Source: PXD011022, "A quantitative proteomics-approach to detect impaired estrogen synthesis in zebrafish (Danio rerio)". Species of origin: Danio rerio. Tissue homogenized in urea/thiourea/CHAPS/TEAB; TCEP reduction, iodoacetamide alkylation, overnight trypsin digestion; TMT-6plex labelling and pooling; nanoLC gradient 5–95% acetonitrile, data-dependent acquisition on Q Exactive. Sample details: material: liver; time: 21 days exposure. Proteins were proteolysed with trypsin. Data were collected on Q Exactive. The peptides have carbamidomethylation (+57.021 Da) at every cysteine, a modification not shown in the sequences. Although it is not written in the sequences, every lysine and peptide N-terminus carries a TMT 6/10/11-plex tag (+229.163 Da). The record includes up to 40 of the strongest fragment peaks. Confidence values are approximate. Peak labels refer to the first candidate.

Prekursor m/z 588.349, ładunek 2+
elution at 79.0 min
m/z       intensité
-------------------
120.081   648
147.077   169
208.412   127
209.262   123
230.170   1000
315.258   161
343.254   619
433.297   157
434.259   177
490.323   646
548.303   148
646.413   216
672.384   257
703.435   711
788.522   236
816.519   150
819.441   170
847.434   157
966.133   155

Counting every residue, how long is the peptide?
The peptide is 9 residues long.

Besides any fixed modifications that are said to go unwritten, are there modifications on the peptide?
No, there is none to report.

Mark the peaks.
147.077 (y1) | 343.254 (b1) | 490.323 (b2) | 646.413 (b4) | 703.435 (b5) | 816.519 (b6) | 315.258 (a1) | 788.522 (a6) | 120.081 (imm. F) | 230.170 (intact tag)

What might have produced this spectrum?
LFVGGLNVQ
Confidence in the match: 99%

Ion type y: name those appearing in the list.
y1.